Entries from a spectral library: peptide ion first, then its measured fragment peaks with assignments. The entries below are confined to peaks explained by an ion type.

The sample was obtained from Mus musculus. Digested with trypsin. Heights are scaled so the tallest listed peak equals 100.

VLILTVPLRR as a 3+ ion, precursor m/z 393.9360
484.323(100) = y8 2+, 185.165(69) = a2, 427.782(60) = y7 2+, 541.361(46) = y4,
540.866(35) = y9 2+, 199.180(33) = int(LI-CO), 175.119(31) = y1, 213.160(30) = b2,
271.182(21) = y4 2+, 227.175(20) = int(LI), 371.240(20) = y6 2+, 524.330(15) = y4-NH3,
741.473(13) = y6, 724.444(12) = y6-NH3, 197.128(10) = int(VP), 310.211(9) = int(VPL),
328.222(8) = int(ILT), 320.715(7) = y5 2+, 215.139(6) = int(LT), 418.774(5) = y7-H2O 2+,
854.554(5) = y7, 367.245(5) = int(PLR), 475.320(4) = y8-H2O 2+, 169.133(4) = int(VP-CO),
837.533(4) = y7-NH3, 640.422(4) = y5
P(correct): 99%